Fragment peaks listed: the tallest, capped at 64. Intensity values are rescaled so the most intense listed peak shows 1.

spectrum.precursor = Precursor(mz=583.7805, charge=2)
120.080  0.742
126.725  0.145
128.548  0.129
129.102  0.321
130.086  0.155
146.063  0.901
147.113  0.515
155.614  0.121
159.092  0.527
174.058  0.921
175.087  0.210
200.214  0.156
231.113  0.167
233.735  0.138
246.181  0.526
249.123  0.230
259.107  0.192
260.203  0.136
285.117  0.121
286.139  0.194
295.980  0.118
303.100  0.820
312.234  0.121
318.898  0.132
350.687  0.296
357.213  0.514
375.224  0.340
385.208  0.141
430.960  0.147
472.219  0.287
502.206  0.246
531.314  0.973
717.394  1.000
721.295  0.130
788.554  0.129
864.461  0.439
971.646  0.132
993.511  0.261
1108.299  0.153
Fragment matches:
imm F 120.080
y1-H2O 129.102
y1-NH3 130.086
a1 146.063
y1 147.113
imm W 159.092
b1 174.058
y2 246.181
int(GVE) 286.139
b2 303.100
y6-NH3²⁺ 350.687
y3-H2O 357.213
y3 375.224
int(GVEV) 385.208
int(WGVE) 472.219
y5 531.314
y6 717.394
y7 864.461
y8 993.511
Leading candidate: (+42.01)-MEFWGVEVK
P(correct): 99%
Calculated mass: 1165.5478 Da; Precursor error: -1.1 ppm; Explained intensity: 76%; Bonds covered: 7 of 8; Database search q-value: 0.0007; Precursor neutral mass: 1165.546 Da

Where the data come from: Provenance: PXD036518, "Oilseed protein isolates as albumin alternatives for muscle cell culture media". Sample details: organism: Brassica napus; material: rapeseed protein isolate; extract: alkaline extraction, acid precipitation, soluble at pH 7.2, ultrafiltration 3 kDa. Enzyme: trypsin. MS2 spectra: HCD, acquired on Orbitrap Exploris 480.